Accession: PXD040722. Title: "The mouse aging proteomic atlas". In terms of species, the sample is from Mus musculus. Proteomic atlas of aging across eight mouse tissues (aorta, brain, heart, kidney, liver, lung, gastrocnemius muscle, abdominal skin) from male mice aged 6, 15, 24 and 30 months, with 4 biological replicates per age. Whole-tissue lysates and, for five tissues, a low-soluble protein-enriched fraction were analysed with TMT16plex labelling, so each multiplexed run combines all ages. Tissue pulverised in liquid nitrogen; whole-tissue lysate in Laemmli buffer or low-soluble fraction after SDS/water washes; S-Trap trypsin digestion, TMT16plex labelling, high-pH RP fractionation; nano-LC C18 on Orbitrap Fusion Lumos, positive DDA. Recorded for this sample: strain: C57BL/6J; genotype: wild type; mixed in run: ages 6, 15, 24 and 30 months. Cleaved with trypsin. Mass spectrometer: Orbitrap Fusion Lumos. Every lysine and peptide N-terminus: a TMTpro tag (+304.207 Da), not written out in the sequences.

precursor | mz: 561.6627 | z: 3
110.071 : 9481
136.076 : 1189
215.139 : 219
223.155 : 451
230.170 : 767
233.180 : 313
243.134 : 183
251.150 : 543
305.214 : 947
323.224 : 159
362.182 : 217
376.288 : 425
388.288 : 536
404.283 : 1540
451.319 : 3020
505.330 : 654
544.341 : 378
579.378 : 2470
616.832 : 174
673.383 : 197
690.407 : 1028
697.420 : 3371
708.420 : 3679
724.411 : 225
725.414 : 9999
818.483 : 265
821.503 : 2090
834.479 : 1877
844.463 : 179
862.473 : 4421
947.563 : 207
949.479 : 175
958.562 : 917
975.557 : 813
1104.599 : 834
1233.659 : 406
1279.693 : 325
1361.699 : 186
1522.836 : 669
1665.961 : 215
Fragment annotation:
110.071: immonium H
136.076: immonium Y
215.139: LE-CO internal
223.155: HL-CO internal
243.134: LE internal
251.150: HL internal
305.214: tag ion
376.288: a1
404.283: b1
451.319: y1
505.330: b2
544.341: b3-H2O
579.378: y2
616.832: b8^2
690.407: y3-H2O
697.420: a4
708.420: y3
725.414: b4
821.503: y4
834.479: a5
844.463: b5-H2O
862.473: b5
947.563: a6
958.562: y5
975.557: b6
1104.599: b7
1279.693: y8
Call: VTGYHLEQK
Estimated confidence: 99%
PTMs: only the fixed ones; Formula: C64[13C]14H125N15[15N]4O21; Calculated monoisotopic mass: 1681.9649 Da; Intensity explained: 92%; Protein match: Titin (Ttn, A2ASS6); Species: Mus musculus; Observed mass: 1681.966 Da